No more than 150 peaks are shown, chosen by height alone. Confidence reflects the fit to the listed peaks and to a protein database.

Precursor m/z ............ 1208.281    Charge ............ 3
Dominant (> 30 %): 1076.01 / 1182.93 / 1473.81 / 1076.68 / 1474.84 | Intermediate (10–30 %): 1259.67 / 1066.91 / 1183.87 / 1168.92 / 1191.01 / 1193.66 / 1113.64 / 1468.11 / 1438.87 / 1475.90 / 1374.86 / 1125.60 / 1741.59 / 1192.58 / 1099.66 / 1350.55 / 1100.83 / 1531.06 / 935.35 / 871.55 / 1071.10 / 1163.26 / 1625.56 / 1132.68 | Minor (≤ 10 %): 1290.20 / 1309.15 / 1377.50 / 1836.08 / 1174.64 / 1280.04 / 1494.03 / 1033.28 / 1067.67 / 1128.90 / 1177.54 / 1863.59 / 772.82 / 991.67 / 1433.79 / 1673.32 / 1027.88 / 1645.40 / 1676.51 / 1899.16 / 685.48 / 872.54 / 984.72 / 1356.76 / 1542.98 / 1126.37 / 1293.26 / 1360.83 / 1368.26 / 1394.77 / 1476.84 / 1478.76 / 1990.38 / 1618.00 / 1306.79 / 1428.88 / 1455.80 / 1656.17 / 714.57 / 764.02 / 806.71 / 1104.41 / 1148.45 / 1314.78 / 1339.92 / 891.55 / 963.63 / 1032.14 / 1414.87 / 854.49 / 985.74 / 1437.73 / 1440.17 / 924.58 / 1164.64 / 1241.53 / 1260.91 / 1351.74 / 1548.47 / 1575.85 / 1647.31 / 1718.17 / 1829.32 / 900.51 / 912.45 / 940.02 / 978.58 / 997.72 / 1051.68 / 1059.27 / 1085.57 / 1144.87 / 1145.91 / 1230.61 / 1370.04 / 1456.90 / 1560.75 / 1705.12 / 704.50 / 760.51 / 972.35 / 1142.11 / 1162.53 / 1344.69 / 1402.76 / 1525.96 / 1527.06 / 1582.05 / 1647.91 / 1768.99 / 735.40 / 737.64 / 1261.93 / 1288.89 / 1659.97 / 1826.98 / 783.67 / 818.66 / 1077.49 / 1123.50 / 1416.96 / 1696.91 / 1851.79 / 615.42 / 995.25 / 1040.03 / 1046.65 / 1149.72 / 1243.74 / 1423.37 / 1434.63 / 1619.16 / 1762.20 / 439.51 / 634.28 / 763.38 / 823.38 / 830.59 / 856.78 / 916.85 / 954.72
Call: SEITLDTSAQNVDVPALNTQSPEIDLPTPSITQK
Estimated confidence: good, 90%
Lower-ranked matches: n/a
Modifications: none
Formula: C155H256N40O59
Monoisotopic mass: 3621.8261 Da
Cleavages seen: 11 of 33
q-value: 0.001
Peak annotations: 760.51 [b7]; 871.55 [y8]; 872.54 [y8 13C]; 900.51 [b9-H2O]; 935.35 [y17(2+) or b18(2+)]; 984.72 [y9]; 991.67 [y18(2+)]; 1046.65 [b10]; 1076.01 [y20(2+)]; 1099.66 [y10]; 1125.60 [y21(2+)]; 1132.68 [b22-H2O(2+) or a11]; 1182.93 [y22(2+)]; 1259.67 [b12]; 1374.86 [b13]; 1438.87 [y13]; 1455.80 [b14-H2O]; 1456.90 [b14-H2O 13C]; 1473.81 [b14]; 1474.84 [b14 13C]; 1525.96 [y14]; 1527.06 [y14 13C]

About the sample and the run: Organisms in this study: Bathymodiolus thermophilus and Bathymodiolus azoricus. Peptides were generated by digestion with trypsin. Fragment m/z values are accurate only to about 0.5.